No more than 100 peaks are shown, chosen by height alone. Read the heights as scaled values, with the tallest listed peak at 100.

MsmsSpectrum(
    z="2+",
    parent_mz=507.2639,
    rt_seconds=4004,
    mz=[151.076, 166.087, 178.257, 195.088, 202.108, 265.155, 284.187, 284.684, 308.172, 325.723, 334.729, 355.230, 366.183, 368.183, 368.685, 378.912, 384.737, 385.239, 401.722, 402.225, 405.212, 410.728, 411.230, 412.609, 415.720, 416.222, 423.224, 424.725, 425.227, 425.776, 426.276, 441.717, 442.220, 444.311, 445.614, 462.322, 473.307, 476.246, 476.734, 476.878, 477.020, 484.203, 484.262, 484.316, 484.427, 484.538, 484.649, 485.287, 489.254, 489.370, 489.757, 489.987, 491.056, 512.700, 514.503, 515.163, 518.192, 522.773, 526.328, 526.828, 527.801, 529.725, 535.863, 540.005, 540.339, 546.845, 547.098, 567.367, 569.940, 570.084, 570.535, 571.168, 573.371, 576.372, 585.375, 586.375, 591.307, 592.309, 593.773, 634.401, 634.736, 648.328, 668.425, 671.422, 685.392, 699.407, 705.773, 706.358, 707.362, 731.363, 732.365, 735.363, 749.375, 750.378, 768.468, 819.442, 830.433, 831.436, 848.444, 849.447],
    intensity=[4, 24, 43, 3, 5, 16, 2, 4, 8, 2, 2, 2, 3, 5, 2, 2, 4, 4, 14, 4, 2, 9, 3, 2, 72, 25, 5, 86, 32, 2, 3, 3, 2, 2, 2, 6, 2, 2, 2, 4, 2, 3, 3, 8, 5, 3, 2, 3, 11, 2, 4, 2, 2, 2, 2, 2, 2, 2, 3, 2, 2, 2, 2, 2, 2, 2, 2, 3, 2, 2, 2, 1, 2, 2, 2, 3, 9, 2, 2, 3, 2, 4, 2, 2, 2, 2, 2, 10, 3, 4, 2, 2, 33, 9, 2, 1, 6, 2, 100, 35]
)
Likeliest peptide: GHIPWGTVF
Assignment confidence: 99%
Calculated mass: 1012.5131 Da
Backbone bonds with an ion: 6 of 8
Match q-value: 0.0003
Organism: Homo sapiens
Precursor neutral mass: 1012.513 Da
Annotated peaks: 166.087: y1; 195.088: b2; 265.155: y2; 308.172: b3; 366.183: b7-H2O++; 405.212: y4-H2O; 415.720: b8-H2O++; 416.222: b8-H2O++ isotope; 423.224: y4; 424.725: b8++; 425.227: b8++ isotope; 591.307: b5; 592.309: b5 isotope; 648.328: b6; 706.358: y6; 707.362: y6 isotope; 731.363: b7-H2O; 732.365: b7-H2O isotope; 749.375: b7; 750.378: b7 isotope; 819.442: y7; 830.433: b8-H2O; 831.436: b8-H2O isotope; 848.444: b8; 849.447: b8 isotope

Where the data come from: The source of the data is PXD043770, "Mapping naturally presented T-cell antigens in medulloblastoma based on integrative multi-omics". Organism(s): Homo sapiens. Sample conditions: material: brain tumor tissue; clinical group: medulloblastoma; extract: HLA class I immunoprecipitation (W6/32). Keep in mind that nobody digested this sample with a protease before measuring it. Acquired on Orbitrap Fusion Lumos with CID.